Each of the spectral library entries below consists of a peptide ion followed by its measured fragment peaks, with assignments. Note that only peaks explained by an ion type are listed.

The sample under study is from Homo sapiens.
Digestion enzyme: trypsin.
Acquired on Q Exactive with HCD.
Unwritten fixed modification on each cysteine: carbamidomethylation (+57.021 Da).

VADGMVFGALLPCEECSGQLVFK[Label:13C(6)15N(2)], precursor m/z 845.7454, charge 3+
    104.053=9 (imm. M)
    120.081=40 (imm. F)
    133.043=17 (imm. C(cam))
    137.116=35 (y1-H2O+)
    143.118=20 (a2+)
    155.127=56 (y1+)
    171.113=15 (b2+)
    186.087=5 (internal-GQ)
    189.070=9 (internal-GM)
    205.097=10 (internal-FG)
    230.096=42 (internal-PC-CO)
    242.149=16 (internal-QL)
    244.093=10 (internal-ADG)
    247.144=5 (internal-VF)
    248.070=11 (internal-CS)
    258.090=63 (internal-PC)
    262.085=5 (internal-CE-CO)
    273.119=9 (internal-SGQ)
    276.134=18 (internal-FGA)
    284.185=11 (y2-H2O+)
    288.138=12 (internal-GMV)
    290.081=16 (internal-CE)
    299.170=5 (internal-GQL)
    302.195=100 (y2+)
    304.096=16 (internal-DGM)
    304.165=4 (internal-VFG)
    343.162=4 (b4+)
    355.236=4 (internal-GALL)
    375.131=10 (internal-ADGM)
    375.203=4 (internal-VFGA)
    386.201=5 (internal-SGQL)
    387.133=42 (internal-PCE)
    389.219=15 (internal-FGAL)
    401.111=4 (internal-CEE-H2O)
    401.263=33 (y3+)
    403.165=12 (internal-DGMV)
    419.124=11 (internal-CEE)
    433.150=5 (internal-CSGQ)
    446.205=10 (a5+)
    456.188=5 (b5-H2O+)
    474.202=26 (b5+)
    488.287=9 (internal-QLVF)
    500.216=11 (internal-LPCE)
    514.346=21 (y4+)
    516.175=38 (internal-PCEE)
    573.270=14 (b6+)
    676.205=10 (internal-PCEEC)
    682.803=5 (y11++)
    699.427=33 (y6+)
    722.331=8 (y12-H2O++)
    722.820=6 (y12-NH3++)
    731.331=80 (y12++)
    777.354=13 (b8+)
    786.459=31 (y7+)
    787.877=4 (y13++)
    848.394=32 (b9+)
    946.489=40 (y8+)
    961.485=19 (b10+)
    1074.560=4 (b11+)
    1075.537=35 (y9+)
    1204.577=17 (y10+)
    1364.610=18 (y11+)
    1461.655=60 (y12+)
Confidence: firm, 99%

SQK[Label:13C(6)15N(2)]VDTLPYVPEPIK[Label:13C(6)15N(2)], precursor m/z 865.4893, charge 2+
    101.072=4 (imm. Q)
    136.076=19 (imm. Y)
    137.116=100 (y1-H2O+)
    155.127=17 (y1+)
    183.149=8 (internal-LP-CO)
    199.071=6 (b2-NH3+)
    211.144=13 (internal-LP)
    216.097=38 (b2+)
    227.102=8 (internal-PE)
    233.128=4 (internal-PY-CO)
    261.123=15 (internal-PY)
    351.209=7 (internal-K[Label:13C(6)15N(2)]VD)
    352.204=8 (b3+)
    360.190=14 (internal-PYV)
    365.263=52 (y3+)
    437.235=5 (internal-PEPI)
    451.273=26 (b4+)
    591.360=66 (y5+)
    950.542=42 (y8+)
    1279.685=20 (y11+)
Confidence: firm, 99%

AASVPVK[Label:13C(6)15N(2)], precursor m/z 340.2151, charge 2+
    115.087=71 (a2+)
    131.081=1 (internal-AS-CO)
    137.116=14 (y1-H2O+)
    143.081=27 (b2+)
    155.127=45 (y1+)
    159.078=2 (internal-AS)
    159.113=12 (internal-SV-CO)
    169.097=2 (internal-SV-H2O)
    169.133=38 (internal-VP-CO)
    187.108=4 (internal-SV)
    197.128=30 (internal-VP)
    212.102=6 (b3-H2O+)
    230.113=3 (b3+)
    236.187=2 (y2-H2O+)
    254.195=13 (y2+)
    266.149=1 (internal-SVP-H2O)
    284.159=4 (internal-SVP)
    311.171=2 (b4-H2O+)
    333.238=3 (y3-H2O+)
    351.247=100 (y3+)
    355.197=1 (internal-ASVP)
    450.316=6 (y4+)
    537.348=14 (y5+)
    590.375=3 (y6-H2O+)
    608.385=8 (y6+)
Confidence: firm, 99%